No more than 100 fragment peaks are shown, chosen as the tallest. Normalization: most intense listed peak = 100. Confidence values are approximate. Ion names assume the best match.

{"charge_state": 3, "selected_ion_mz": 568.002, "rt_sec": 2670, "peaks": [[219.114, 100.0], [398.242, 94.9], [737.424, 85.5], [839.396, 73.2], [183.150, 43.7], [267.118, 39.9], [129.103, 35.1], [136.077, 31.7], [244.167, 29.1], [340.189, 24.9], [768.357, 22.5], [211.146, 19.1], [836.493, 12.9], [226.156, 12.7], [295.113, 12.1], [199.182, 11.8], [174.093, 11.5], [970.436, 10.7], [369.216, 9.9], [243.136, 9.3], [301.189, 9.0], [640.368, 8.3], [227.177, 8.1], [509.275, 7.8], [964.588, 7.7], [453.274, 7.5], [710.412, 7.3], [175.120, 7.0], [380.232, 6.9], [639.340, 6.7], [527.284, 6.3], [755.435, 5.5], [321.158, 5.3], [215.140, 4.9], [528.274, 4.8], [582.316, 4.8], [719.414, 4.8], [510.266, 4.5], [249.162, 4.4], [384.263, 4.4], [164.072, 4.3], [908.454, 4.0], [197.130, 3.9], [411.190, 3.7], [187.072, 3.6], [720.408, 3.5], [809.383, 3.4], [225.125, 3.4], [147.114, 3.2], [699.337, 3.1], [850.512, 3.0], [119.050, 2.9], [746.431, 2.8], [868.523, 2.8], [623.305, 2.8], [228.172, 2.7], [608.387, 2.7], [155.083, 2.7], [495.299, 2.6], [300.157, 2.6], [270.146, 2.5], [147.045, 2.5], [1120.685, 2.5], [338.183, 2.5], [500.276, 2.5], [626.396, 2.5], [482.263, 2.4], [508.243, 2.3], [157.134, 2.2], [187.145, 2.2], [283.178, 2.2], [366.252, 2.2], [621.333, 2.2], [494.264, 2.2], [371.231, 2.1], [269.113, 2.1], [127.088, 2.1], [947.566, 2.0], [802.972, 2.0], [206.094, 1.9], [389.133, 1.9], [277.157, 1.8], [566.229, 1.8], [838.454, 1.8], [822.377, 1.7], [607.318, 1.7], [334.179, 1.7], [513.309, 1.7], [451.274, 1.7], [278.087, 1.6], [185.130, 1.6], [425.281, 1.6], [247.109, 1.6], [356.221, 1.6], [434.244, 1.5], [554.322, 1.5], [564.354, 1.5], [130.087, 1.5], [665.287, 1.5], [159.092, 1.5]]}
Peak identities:
* 147.114 = y1
* 244.167 = y2
* 301.189 = y3
* 398.242 = y4
* 527.284 = y5
* 640.368 = y6
* 737.424 = y7
* 369.216 = y7²⁺
* 836.493 = y8
* 964.588 = y9
* 1120.685 = y11
* 746.431 = y14²⁺
* 802.972 = y15²⁺
* 211.146 = b2
* 340.189 = b3
* 453.274 = b4
* 582.316 = b5
* 639.340 = b6
* 129.103 = y1-H2O
* 130.087 = y1-NH3
* 226.156 = y2-H2O
* 283.178 = y3-H2O
* 380.232 = y4-H2O
* 509.275 = y5-H2O
* 719.414 = y7-H2O
* 621.333 = b6-H2O
* 947.566 = b9-H2O
* 183.150 = a2
* 425.281 = a4
* 554.322 = a5
* 127.088 = int(PG-CO)
* 155.083 = int(PG)
* 187.072 = int(EG)
* 197.130 = int(VP)
* 215.140 = int(LE-CO)
* 225.125 = int(LE-H2O)
* 228.172 = int(VK)
* 243.136 = int(LE)
* 300.157 = int(LEG)
* 356.221 = int(LEL)
* 384.263 = int(GVKV)
* 494.264 = int(PLEPG)
Suggested sequence: PLELEGVKVPLEPGPK
Certainty: 0.99
Not ruled out: none close
PTMs: none; Molecular formula: C79H132N18O23; Theoretical neutral mass: 1700.9713 Da; Share of listed intensity explained: 52%; Protein's organism: Homo sapiens; Neutral mass: 1700.984 Da; Order not shown by the fragments: none

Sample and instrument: Sample: Homo sapiens. The peptide ions were fragmented by HCD.